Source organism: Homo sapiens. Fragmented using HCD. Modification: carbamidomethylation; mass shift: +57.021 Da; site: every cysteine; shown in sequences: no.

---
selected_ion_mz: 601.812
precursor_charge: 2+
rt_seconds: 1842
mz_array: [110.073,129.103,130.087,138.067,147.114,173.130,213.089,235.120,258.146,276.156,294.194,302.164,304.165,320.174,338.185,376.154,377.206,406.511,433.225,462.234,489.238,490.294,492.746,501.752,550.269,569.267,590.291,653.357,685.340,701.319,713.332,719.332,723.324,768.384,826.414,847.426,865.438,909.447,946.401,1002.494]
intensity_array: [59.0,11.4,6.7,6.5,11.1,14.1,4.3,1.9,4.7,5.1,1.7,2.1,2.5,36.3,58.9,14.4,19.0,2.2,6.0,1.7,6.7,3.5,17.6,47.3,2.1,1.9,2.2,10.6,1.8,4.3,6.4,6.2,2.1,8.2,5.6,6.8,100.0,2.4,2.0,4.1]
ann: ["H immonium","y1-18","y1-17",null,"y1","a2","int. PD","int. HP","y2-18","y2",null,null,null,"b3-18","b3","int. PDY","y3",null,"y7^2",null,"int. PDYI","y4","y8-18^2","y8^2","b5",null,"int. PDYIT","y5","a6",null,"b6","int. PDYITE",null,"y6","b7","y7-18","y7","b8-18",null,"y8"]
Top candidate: SLHPDYITEK
Reliability: confident, 99%
PTMs: none
Molecular formula: C54H83N13O18
Monoisotopic mass: 1201.5979 Da
Explained intensity: 95%
Measured neutral mass: 1201.609 Da